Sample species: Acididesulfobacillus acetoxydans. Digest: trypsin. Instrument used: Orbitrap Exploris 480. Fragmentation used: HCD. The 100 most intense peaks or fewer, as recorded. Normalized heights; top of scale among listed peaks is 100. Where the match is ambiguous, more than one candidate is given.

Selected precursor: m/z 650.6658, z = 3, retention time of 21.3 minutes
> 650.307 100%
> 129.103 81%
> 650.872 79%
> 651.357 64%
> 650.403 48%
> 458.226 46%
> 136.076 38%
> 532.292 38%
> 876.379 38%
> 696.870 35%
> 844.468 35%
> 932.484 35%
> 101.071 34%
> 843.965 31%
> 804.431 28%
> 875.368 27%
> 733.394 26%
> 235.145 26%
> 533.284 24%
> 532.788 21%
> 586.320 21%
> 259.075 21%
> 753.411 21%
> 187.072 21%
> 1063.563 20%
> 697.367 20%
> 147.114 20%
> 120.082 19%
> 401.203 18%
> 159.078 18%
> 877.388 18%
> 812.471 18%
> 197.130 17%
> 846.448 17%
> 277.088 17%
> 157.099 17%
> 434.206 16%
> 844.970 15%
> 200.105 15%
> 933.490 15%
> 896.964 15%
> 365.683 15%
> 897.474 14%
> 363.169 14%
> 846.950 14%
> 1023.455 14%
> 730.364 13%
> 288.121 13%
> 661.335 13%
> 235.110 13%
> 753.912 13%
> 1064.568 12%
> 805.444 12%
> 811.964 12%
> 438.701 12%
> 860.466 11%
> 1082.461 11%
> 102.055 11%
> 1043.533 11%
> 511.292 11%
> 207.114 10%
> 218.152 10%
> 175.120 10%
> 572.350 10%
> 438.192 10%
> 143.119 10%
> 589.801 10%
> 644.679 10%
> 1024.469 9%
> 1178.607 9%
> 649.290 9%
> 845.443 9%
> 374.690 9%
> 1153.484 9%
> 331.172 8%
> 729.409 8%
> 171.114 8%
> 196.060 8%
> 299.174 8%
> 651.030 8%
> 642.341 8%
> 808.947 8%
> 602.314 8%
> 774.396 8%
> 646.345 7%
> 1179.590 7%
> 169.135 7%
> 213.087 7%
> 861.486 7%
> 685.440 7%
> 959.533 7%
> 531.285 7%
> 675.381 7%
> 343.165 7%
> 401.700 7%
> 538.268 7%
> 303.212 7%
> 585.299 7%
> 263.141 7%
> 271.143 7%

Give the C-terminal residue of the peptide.
Residue: glycine (G).

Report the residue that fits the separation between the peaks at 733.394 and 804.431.
The spacing comes out at 71.037. That corresponds to alanine (A), residue mass 71.037.

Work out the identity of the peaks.
- 458.226: y5
- 586.320: y6 +K
- 733.394: y7 +F
- 804.431: y8 +A
- 932.484: y10 +GA
- 235.110: b2 +YA
- 363.169: b3 +Q
- 434.206: b4 +A
- 661.335: b6 +VQ
- 187.072: y2-H2O
- 343.165: y4-H2O
- 1043.533: y11-NH3
- 730.364: b7-H2O
- 207.114: a2
- 200.105: GAA internal
- 271.143: AQA internal
- 299.174: QAV internal
- 101.071: imm(Q)
- 102.055: imm(E)
- 120.082: imm(F)
- 136.076: imm(Y)
- 933.490: y10 M+1

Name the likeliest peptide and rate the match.
YAQAVQSAAQGAAFKPVGEG
Confidence: firm

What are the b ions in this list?
b2, b3, b4 and b6.

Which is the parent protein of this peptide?
Dihydroxy-acid dehydratase (ilvD, A0A8S0VX72), residues 548 to 567; the same sequence is also encoded elsewhere (other genes: 1).